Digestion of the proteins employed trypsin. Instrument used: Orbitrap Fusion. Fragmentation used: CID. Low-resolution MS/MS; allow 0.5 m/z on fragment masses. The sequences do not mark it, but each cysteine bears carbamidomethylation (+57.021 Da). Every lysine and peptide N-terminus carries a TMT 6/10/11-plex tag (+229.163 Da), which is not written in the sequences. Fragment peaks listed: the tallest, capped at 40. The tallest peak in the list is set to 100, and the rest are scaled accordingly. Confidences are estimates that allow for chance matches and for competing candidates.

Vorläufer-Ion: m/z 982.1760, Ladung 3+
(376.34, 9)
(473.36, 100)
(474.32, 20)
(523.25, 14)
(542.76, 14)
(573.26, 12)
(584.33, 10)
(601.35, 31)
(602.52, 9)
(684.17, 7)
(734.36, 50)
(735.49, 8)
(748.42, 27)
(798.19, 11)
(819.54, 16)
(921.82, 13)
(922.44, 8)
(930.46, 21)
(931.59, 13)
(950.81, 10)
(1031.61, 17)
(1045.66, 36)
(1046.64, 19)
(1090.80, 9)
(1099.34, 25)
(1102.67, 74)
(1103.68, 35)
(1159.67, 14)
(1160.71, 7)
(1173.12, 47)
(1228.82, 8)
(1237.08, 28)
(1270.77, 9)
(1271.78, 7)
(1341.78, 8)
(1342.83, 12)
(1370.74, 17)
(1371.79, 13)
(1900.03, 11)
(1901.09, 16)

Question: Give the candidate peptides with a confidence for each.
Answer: AASFGAPVTAPAAGEEENPEAFQPK
Posterior probability: 99%

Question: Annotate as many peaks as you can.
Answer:
y1	376.34
y2	473.36
y2 isotope	474.32
y7²⁺	523.25
y3-NH3	584.33
y3	601.35
y3 isotope	602.52
b6	734.36
b6 isotope	735.49
y4	748.42
y5	819.54
y15²⁺	921.82
b8	930.46
b8 isotope	931.59
b18²⁺	950.81
b9	1031.61
y7	1045.66
y7 isotope	1046.64
b21²⁺	1099.34
b10	1102.67
b10 isotope	1103.68
y8	1159.67
y8 isotope	1160.71
b23²⁺	1237.08
b12	1270.77
b12 isotope	1271.78
b13	1341.78
b18	1900.03

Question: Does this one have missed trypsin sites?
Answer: Missed cleavages: none.

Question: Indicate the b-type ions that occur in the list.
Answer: b6, b8, b9, b10, b12, b13, b18, b21 and b23.

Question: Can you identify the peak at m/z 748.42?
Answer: Ion: y4. m/z: 748.42. Corresponds to the last 4 residues (FQPK), charge 1+.